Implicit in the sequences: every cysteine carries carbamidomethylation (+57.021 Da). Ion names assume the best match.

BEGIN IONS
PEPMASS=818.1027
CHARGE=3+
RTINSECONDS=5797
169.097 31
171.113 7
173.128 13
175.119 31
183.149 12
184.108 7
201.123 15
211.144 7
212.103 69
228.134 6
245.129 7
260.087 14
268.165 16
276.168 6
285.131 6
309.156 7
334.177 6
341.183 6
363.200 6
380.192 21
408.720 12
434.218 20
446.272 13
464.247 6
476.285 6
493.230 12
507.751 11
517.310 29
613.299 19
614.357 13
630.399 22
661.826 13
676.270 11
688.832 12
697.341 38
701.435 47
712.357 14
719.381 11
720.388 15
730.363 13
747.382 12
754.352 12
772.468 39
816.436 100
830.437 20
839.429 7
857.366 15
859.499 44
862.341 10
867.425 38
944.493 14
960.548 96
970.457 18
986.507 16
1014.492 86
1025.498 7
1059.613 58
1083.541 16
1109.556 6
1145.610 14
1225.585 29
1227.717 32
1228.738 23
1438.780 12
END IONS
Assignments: y1+ 175.119; y2+ 276.168; y4+ 446.272; y5+ 517.310; y6+ 630.399; y7+ 701.435; y8+ 772.468; y9+ 859.499; y10+ 960.548; y11+ 1059.613; y13+ 1227.717; y13++ 614.357; b2+ 285.131; b4+ 493.230; b7+ 754.352; b8+ 867.425; b8++ 434.218; b9+ 1014.492; b9++ 507.751; b11+ 1225.585; b11++ 613.299; b12++ 661.826; b13++ 697.341; b13-NH3++ 688.832; a8+ 839.429; a9+ 986.507; int. PA 169.097; int. GL 171.113; int. VT-CO 173.128; int. PN-CO 184.108; int. VT 201.123; int. PN 212.103; int. GGL 228.134; int. FP 245.129; int. PAV 268.165; int. PNP 309.156; int. PNPA 380.192
Plausible peptides:
* HFHAFGGLFPNPAVTSAALAAVTR - firm, 99%
Modifications: none | Elemental formula: C114H170N32O29 | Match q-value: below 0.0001 | Protein: Non-ribosomal peptide synthetase (MXAN_2796, Q1D8L0) | Location: 842-865 | Protein's organism: Myxococcus xanthus | Measured neutral mass: 2451.286 Da | Order not fixed by the main ion series: H1-F2, H3-A4, F5-G7, P10-N11, A21-V22
Probable second peptide in the scan: GSDMTYGEYGLMSLQPGWITSR [z=3] - b3+ 260.087; y3+ 363.200; y4+ 476.285; y6+ 719.381; y7+ 816.436; y8+ 944.493

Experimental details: Species: Myxococcus xanthus DK 1622. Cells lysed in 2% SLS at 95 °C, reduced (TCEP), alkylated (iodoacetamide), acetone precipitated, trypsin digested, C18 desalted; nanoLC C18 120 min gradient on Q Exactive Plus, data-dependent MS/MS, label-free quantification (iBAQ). Protease: trypsin.